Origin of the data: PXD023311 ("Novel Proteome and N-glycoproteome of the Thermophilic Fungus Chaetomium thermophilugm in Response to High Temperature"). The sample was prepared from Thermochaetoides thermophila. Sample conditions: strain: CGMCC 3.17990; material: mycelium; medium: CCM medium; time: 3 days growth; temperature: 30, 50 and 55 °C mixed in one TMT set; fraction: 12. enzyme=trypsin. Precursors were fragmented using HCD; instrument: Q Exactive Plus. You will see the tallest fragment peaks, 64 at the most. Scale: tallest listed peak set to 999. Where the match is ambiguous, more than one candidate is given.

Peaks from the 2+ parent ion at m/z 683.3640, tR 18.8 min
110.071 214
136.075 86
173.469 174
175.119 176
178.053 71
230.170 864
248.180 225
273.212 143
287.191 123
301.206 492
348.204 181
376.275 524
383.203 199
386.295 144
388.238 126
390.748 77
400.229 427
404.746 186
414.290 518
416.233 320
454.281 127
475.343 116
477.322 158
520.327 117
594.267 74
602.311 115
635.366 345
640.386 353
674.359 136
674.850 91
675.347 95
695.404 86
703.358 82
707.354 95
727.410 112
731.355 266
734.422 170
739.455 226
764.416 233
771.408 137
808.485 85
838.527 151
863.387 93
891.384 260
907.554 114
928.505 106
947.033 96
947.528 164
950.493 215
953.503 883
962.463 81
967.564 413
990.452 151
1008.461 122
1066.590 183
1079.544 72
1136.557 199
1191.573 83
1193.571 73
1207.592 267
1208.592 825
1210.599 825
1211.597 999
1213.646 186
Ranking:
#1 [+229.1629]-GEWEC[+57.0215]VK[+229.1629] (0.99)
Formula: C55[13C]8H98N12[15N]2O17S | Theoretical neutral mass: 1364.7164 Da | Error: -2.2 ppm | Share of listed intensity explained: 26% | Bond coverage: 6 of 6 | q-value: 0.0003 | Organism: Chaetomium thermophilum
Annotated peaks:
110.071 214 n/a
136.075 86 n/a
173.469 174 n/a
175.119 176 n/a
178.053 71 n/a
230.170 864 tag ion
248.180 225 n/a
273.212 143 n/a
287.191 123 b1
301.206 492 n/a
348.204 181 n/a
376.275 524 y1
383.203 199 n/a
386.295 144 n/a
388.238 126 a2
390.748 77 n/a
400.229 427 n/a
404.746 186 n/a
414.290 518 n/a
416.233 320 b2
454.281 127 n/a
475.343 116 y2
477.322 158 n/a
520.327 117 n/a
594.267 74 n/a
602.311 115 b3
635.366 345 n/a
640.386 353 n/a
674.359 136 parent-H2O++
674.850 91 parent-NH3++
675.347 95 parent-NH3++ iso1
695.404 86 n/a
703.358 82 a4
707.354 95 n/a
727.410 112 n/a
731.355 266 b4
734.422 170 n/a
739.455 226 n/a
764.416 233 y4
771.408 137 n/a
808.485 85 n/a
838.527 151 n/a
863.387 93 a5
891.384 260 b5
907.554 114 n/a
928.505 106 n/a
947.033 96 n/a
947.528 164 n/a
950.493 215 y5
953.503 883 n/a
962.463 81 a6
967.564 413 n/a
990.452 151 b6
1008.461 122 n/a
1066.590 183 n/a
1079.544 72 y6
1136.557 199 n/a
1191.573 83 n/a
1193.571 73 n/a
1207.592 267 n/a
1208.592 825 n/a
1210.599 825 n/a
1211.597 999 n/a
1213.646 186 n/a